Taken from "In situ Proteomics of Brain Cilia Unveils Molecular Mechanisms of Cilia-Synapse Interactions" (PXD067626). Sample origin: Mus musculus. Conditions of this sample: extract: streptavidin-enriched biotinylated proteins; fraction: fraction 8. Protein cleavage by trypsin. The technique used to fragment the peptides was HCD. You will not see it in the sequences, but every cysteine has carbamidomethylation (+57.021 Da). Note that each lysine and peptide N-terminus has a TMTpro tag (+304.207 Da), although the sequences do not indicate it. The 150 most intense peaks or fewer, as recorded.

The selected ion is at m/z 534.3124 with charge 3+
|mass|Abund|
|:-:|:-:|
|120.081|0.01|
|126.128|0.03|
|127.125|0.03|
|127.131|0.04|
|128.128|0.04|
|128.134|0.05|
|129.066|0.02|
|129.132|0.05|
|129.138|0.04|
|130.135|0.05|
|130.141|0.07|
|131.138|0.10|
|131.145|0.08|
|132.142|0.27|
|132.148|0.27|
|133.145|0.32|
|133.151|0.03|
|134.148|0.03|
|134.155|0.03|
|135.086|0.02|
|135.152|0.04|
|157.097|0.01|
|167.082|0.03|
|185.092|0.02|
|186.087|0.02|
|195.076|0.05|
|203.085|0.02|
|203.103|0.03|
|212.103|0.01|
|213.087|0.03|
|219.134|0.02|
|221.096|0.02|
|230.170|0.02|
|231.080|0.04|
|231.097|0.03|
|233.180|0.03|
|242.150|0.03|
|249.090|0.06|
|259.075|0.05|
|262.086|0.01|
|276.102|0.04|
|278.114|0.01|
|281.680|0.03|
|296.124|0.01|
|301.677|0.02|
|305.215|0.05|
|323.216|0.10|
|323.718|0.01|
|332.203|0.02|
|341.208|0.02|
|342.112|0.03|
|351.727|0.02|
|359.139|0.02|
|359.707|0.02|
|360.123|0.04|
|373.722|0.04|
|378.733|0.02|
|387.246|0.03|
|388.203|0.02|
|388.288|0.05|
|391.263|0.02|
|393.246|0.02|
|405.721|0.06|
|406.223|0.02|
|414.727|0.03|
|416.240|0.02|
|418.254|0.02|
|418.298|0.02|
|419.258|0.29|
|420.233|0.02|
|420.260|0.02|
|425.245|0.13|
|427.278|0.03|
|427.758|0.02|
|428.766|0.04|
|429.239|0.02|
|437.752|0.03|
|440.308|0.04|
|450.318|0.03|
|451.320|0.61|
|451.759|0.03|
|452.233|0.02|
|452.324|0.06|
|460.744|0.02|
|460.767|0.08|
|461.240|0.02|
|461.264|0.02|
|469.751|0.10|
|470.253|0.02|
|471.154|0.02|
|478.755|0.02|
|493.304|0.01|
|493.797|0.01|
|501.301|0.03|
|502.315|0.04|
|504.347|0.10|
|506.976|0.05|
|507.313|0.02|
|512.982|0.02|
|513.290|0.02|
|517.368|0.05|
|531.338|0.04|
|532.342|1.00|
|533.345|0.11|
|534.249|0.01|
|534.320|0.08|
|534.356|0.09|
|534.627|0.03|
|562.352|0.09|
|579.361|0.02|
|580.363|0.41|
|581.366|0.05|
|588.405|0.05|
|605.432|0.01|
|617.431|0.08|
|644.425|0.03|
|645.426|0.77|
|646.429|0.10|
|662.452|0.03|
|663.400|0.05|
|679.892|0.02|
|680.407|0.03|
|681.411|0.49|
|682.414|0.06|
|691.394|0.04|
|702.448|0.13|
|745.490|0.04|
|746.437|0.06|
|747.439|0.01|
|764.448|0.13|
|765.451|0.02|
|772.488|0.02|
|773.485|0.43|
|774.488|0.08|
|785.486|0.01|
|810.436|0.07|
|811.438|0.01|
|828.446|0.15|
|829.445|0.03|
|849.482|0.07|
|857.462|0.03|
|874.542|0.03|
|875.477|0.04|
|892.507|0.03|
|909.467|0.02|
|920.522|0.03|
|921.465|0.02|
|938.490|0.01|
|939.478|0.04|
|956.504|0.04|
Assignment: NLLQM[+15.9949]TEK
P(correct): 0.99
Chemical formula: C57[13C]14H123N13[15N]4O21S; Theoretical neutral mass: 1599.9151 Da; Matched intensity: 75%; Backbone bonds with an ion: 7 of 7; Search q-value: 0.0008; Protein: Neurofibromin (Nf1, Q04690); Neutral mass: 1599.915 Da; Stretches of unproven order: none
Assigned peaks:
reporter ion: 126.13
reporter ion: 127.13
reporter ion: 127.13
reporter ion: 128.13
reporter ion: 128.13
reporter ion: 129.13
reporter ion: 129.14
reporter ion: 130.14
reporter ion: 130.14
reporter ion: 131.14
reporter ion: 131.15
reporter ion: 132.14
reporter ion: 132.15
reporter ion: 133.15
reporter ion: 133.15
reporter ion: 134.15
reporter ion: 134.16
reporter ion: 135.15
internal-TE-CO: 203.10
internal-TE-H2O: 213.09
internal-M[+15.9949]T-CO: 221.10
internal-M[+15.9949]T-H2O: 231.08
internal-TE: 231.10
internal-LQ: 242.15
internal-M[+15.9949]T: 249.09
internal-QM[+15.9949]: 276.10
y2-H2O(2+): 281.68
intact tag: 305.22
y3-H2O(2+): 332.20
y3(2+): 341.21
a1: 391.26
y4-H2O(2+): 405.72
y4-H2O(2+) M+1: 406.22
y4(2+): 414.73
b1: 419.26
b1 M+1: 420.26
y1: 451.32
y1 M+1: 452.32
y5-H2O(2+): 469.75
y5-H2O(2+) M+1: 470.25
y5(2+): 478.76
a2: 504.35
p-CH4SO(3+): 512.98
b2: 532.34
b2 M+1: 533.35
y2-H2O: 562.35
y2: 580.36
y2 M+1: 581.37
a3: 617.43
b3: 645.43
b3 M+1: 646.43
y3-H2O: 663.40
y3: 681.41
y3 M+1: 682.41
a4: 745.49
y4-CH4SO: 764.45
y4-CH4SO M+1: 765.45
b4: 773.49
b4 M+1: 774.49
y4-H2O: 810.44
y4-H2O M+1: 811.44
y4: 828.45
y4 M+1: 829.45
y5-CH4SO: 892.51
b5: 920.52
y5-H2O: 938.49
y5-NH3: 939.48
y5: 956.50